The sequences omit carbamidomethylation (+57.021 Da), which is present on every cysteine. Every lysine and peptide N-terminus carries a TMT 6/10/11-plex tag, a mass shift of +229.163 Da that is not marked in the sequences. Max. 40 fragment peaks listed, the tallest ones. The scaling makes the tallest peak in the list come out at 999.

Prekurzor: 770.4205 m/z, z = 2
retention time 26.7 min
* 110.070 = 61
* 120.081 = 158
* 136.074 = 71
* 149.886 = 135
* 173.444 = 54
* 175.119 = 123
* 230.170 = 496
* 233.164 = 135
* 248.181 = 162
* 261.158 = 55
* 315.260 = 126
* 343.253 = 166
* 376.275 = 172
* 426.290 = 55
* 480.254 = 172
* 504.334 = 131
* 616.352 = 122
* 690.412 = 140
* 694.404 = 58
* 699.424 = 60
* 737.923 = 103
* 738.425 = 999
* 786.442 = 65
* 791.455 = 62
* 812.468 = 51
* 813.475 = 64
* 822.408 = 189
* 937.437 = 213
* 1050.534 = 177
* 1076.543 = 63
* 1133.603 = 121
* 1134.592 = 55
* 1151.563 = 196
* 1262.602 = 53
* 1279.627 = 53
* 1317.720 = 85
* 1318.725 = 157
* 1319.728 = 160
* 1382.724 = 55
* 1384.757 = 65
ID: LMM[Oxidation]QTWGAK
Certainty: possible
Also possible: LM[Oxidation]MQTWGAK [possible]
The doubt is over which residue is modified.
Measured neutral mass: 1538.826 Da
Labelled peaks (best match): 230.17 [tag ion] | 315.26 [a(1)] | 343.25 [b(1)] | 376.28 [y(1)] | 504.33 [y(3)] | 690.41 [y(4)] | 738.43 [precursor-CH4SO 2+] | 791.46 [y(5)]

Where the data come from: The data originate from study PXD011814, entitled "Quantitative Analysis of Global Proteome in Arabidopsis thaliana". The specimen is from Arabidopsis thaliana. Recorded for this sample: material: seedling. enzyme=trypsin. Spectra were acquired by HCD fragmentation; the instrument was Q Exactive.